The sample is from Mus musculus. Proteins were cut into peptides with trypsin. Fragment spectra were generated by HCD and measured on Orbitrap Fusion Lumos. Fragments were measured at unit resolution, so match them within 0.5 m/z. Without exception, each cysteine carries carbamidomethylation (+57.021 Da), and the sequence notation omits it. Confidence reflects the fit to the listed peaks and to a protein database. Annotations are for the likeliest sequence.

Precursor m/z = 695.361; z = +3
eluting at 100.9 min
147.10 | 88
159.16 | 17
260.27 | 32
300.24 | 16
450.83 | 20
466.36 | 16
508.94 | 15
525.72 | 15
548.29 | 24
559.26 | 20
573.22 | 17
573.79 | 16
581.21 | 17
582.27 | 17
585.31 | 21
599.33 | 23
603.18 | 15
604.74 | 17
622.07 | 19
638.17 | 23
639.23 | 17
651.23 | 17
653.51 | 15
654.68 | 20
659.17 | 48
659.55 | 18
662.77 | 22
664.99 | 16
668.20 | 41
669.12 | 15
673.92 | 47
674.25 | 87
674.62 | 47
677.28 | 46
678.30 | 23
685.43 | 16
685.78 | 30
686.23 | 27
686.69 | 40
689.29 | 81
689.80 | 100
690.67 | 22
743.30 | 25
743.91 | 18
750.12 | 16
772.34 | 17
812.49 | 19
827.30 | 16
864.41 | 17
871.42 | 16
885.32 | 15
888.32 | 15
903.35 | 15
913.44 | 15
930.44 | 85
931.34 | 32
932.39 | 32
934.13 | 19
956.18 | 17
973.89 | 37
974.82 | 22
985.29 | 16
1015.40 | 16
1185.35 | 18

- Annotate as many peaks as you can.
    147.10 y1 +K
  260.27 y2 +L
  573.22 y5 +EAI
  772.34 y7 +AQ
  450.83 y8²⁺ +K
  686.69 y12²⁺
  743.91 y13²⁺ +L
  930.44 y16²⁺ +NLM(+15.99)
  973.89 y17²⁺ +S
  599.33 b5
  300.24 b5²⁺
  913.44 b16²⁺
  581.21 b5-H2O
  689.80 p-H2O³⁺

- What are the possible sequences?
  HSNLM(+15.99)LEDLDKAQEAILK, confident, 99%

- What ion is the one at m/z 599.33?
  The annotation at m/z 599.33 is b5, which stands for the first 5 residues (HSNLM), charge 1+.

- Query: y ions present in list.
  y1, y2, y5, y7, y8, y12, y13, y16 and y17.